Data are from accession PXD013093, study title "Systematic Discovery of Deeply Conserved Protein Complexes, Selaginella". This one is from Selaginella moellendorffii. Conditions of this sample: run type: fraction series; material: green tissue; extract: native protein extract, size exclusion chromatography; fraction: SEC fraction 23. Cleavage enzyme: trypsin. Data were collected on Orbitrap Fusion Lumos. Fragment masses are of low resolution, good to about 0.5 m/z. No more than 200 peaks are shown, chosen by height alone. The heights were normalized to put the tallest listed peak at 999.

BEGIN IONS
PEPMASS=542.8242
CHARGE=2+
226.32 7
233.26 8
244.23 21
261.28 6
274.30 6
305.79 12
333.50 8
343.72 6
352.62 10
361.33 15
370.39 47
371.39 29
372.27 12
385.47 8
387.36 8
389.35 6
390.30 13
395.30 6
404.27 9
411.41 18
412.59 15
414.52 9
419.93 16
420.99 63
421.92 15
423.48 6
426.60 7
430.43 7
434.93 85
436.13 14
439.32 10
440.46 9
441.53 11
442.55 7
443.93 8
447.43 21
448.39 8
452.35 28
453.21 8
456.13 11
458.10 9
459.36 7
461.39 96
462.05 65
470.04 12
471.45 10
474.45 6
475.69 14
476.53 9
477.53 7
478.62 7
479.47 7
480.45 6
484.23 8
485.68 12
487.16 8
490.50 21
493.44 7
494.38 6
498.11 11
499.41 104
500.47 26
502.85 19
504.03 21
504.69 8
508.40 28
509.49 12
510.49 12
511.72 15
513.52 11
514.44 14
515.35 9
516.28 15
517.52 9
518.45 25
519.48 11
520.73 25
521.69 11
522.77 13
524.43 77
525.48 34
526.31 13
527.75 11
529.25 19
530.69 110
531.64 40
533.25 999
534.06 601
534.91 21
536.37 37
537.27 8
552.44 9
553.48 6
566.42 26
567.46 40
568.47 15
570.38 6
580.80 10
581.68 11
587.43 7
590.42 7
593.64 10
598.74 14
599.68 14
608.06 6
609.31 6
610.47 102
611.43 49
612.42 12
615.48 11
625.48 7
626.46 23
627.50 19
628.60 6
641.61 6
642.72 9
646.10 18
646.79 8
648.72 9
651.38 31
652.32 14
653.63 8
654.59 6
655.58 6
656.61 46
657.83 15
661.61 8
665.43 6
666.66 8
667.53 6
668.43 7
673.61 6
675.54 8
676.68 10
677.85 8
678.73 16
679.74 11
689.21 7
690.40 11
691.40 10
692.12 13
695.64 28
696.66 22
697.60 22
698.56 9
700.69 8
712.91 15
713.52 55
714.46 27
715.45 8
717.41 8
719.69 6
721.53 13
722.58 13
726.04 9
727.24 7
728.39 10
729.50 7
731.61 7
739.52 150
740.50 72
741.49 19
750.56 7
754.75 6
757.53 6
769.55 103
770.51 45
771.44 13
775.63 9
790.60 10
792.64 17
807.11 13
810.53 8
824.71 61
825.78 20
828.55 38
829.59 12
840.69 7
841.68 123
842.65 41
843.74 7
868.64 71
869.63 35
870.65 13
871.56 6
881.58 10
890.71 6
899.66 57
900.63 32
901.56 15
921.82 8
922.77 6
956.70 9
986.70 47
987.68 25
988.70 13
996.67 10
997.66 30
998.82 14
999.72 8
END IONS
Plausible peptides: {"YPEKPLLPK": 0.95}
Molecular formula: C53H85N11O13
Theoretical neutral mass: 1083.6328 Da
Precursor mass error: +0.9 ppm
Share of listed intensity explained: 7%
Bond coverage: 4 of 8
Labelled peaks: 244.23 [y2] | 567.46 [y5] | 695.64 [y6] | 461.39 [y8^2+] | 518.45 [b4] | 841.68 [b7] | 519.48 [b4 isotope] | 568.47 [y5 isotope] | 842.65 [b7 isotope]